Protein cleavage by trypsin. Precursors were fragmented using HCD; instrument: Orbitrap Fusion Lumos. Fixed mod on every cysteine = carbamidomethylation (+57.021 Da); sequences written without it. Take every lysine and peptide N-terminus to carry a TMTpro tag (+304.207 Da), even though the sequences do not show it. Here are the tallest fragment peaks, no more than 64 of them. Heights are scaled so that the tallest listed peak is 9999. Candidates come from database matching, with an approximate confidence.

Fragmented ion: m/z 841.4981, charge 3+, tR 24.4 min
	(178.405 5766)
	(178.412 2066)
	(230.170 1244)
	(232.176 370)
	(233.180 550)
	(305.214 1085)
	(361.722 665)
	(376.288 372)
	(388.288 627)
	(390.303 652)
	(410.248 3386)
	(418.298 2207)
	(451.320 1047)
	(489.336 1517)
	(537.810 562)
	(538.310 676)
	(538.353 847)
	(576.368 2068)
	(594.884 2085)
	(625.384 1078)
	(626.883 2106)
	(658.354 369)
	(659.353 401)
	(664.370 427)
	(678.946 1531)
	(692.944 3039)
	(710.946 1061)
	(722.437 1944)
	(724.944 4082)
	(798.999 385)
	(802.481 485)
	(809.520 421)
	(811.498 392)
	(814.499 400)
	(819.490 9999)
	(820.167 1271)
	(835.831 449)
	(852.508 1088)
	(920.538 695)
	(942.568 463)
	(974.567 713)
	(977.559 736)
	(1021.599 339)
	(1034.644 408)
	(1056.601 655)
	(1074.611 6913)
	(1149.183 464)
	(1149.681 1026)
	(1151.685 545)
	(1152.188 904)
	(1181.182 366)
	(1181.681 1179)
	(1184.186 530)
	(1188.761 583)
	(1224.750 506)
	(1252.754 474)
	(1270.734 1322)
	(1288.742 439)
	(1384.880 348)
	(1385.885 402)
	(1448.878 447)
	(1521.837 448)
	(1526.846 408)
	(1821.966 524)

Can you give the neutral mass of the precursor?
2521.472 Da [(m/z − 1.00728) × 3].

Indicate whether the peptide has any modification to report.
The answer is yes: oxidation on M5.

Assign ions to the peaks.
451.320 -> y1 +K | 538.353 -> y2 +S | 625.384 -> y3 +S | 722.437 -> y4 +P | 361.722 -> y4++ | 819.490 -> y5 +P | 410.248 -> y5++ | 920.538 -> y6 +T | 977.559 -> y7 +G | 1074.611 -> y8 +P | 537.810 -> y8++ | 1270.734 -> y10 +PV | 418.298 -> b1 +L | 489.336 -> b2 +A | 576.368 -> b3 +S | 1252.754 -> b6 +PM[Oxidation]K | 626.883 -> b6++ | 1448.878 -> b8 +PV | 724.944 -> b8++ | 852.508 -> b11++ +PGT | 1056.601 -> y8-H2O | 1188.761 -> b6-CH4SO | 1384.880 -> b8-CH4SO | 390.303 -> a1 | 820.167 -> precursor-CH4SO+++ | 835.831 -> precursor-NH3+++ | 305.214 -> cleaved tag | 538.310 -> y8++ iso1 | 1385.885 -> b8-CH4SO iso1

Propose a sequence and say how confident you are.
LASPM[Oxidation]KPVPGTPPSSK [99%]